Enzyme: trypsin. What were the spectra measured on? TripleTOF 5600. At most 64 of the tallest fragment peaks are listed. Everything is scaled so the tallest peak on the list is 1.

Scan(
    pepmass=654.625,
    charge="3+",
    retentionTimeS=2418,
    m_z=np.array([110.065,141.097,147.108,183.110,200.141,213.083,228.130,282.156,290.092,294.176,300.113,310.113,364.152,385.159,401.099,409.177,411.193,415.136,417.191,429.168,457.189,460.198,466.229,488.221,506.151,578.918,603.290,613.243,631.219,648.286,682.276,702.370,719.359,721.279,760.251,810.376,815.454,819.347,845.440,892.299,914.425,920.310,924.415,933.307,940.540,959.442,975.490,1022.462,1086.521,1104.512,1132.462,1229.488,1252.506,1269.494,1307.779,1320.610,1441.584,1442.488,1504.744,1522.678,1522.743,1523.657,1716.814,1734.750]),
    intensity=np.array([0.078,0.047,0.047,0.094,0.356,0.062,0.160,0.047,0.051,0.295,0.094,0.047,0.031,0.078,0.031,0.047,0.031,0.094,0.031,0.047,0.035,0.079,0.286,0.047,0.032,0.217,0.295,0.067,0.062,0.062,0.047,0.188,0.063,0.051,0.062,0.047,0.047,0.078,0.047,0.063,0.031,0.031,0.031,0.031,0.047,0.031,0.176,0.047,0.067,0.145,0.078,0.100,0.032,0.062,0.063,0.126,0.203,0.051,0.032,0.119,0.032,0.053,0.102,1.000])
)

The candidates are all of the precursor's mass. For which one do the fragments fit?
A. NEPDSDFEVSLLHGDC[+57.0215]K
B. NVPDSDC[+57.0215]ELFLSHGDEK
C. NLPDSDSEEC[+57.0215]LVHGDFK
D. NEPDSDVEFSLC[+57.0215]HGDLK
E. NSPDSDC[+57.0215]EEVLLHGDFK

The peptide is NLPDSDSEEC[+57.0215]LVHGDFK (C). For the b and y ions, the match counts are 1 for A, 1 for B, 13 for C, 2 for D and 4 for E.

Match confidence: 99%
Explained peaks: y2 +FK 294.18 | y4 +GD 466.23 | y5 +H 603.29 | y6 +V 702.37 | y7 +L 815.45 | y8 +C[+57.0215] 975.49 | y9 +E 1104.51 | y11 +SE 1320.61 | y13 +SD 1522.68 | y14(2+) +D 819.35 | y15 +P 1734.75 | y15(3+) 578.92 | y16(2+) +L 924.42 | b2 +NL 228.13 | y9-H2O 1086.52 | a2 200.14 | internal HGDF 457.19